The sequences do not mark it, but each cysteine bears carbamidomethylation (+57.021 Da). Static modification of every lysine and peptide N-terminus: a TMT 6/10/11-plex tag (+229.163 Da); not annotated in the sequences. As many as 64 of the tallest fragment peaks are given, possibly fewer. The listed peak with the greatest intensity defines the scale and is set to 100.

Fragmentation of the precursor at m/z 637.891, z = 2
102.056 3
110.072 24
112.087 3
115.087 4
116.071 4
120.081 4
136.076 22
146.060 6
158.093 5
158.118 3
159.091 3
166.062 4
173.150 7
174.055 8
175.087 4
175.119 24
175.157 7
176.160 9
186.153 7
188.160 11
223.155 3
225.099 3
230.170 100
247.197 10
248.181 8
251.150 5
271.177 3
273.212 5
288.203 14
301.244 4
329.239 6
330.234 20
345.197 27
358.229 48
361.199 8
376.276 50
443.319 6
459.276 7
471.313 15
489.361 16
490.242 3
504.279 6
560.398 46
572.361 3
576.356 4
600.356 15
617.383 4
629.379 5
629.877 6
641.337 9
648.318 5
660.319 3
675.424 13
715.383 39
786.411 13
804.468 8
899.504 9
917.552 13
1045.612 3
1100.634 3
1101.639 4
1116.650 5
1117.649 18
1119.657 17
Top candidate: QLEDALK
Confidence: 99%
Competing matches: none in contention
Modified residues: only the fixed ones | Chemical formula: C51[13C]8H101N11[15N]2O17 | Calculated monoisotopic mass: 1273.7647 Da | Matched intensity: 54% | Backbone bonds with an ion: 6 of 6 | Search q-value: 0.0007 | From protein: Uveal autoantigen with coiled-coil domains and ankyrin repeats (Uaca, Q8CGB3) | Organism: Mus musculus | Precursor neutral mass: 1273.767 Da | Order not fixed by the main ion series: none
Fragment ions: immonium E = 102.06 | cleaved tag = 230.17 | a1 = 330.23 | b1 = 358.23 | y1 = 376.28 | a2 = 443.32 | y6^2 = 459.28 | b2 = 471.31 | y2 = 489.36 | y3 = 560.40 | a3 = 572.36 | b3 = 600.36 | p-NH3^2 = 629.38 | p-NH3^2 isotope = 629.88 | y4 = 675.42 | b4 = 715.38 | y5 = 804.47 | b6 = 899.50 | y6 = 917.55

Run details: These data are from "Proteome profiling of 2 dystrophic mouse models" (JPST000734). The sample was taken from Mus musculus. Cleaved with trypsin. Mass spectrometer Q Exactive, fragmentation HCD.